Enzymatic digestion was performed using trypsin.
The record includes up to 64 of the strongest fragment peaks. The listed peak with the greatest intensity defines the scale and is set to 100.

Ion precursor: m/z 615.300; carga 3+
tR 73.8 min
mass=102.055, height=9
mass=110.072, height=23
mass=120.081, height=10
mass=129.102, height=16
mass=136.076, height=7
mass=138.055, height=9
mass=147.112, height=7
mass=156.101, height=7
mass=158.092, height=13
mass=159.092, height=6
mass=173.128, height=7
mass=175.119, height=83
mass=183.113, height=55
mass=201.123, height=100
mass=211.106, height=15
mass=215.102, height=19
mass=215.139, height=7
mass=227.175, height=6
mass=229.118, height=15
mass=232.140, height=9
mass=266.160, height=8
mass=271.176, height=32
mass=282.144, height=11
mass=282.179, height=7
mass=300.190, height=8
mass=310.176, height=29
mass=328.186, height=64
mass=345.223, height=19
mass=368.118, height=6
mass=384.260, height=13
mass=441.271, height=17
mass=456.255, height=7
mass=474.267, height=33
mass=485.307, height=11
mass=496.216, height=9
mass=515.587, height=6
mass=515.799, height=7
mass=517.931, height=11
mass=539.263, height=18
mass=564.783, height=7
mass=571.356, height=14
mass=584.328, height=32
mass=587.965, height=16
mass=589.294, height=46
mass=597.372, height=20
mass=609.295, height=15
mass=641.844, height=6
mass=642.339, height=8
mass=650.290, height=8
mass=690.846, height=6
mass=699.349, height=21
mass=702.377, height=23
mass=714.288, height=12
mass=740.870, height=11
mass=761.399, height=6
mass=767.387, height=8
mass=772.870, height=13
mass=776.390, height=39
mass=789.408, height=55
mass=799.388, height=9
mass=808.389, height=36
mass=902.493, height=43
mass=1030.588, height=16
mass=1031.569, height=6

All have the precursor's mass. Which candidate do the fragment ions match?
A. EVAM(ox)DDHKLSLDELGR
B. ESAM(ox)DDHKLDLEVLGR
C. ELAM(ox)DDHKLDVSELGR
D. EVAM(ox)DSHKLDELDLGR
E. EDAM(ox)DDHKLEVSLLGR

It's A: EVAM(ox)DDHKLSLDELGR. Compare the matched b and y ions: 16 for A, 3 for B, 4 for C, 9 for D and 4 for E.

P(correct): 99%
Labelled peaks: a2+ = 201.123, y1+ = 175.119, y7+ = 789.408, y5+ = 589.294, y8+ = 902.493, y14-CH4SO++ = 776.390, y14++ = 808.389, y4+ = 474.267, y10++ = 584.328, Imm-H = 110.072, y6+ = 702.377, y12++ = 699.349, y3+ = 345.223, y14+++ = 539.263, y9+ = 1030.588, parent-H2O+++ = 609.295, b2+ = 229.118, b2-H2O+ = 211.106, y13++ = 772.870, y1-NH3+ = 158.092, y13-CH4SO++ = 740.870, b3-H2O+ = 282.144, y2+ = 232.140, internal DDHK = 496.216, a1+ = 102.055, y14-H2O++ = 799.388, internal HK = 266.160, y9++ = 515.799, y4-H2O+ = 456.255, y11++ = 641.844, y13+++ = 515.587, y12-NH3++ = 690.846, internal DDH = 368.118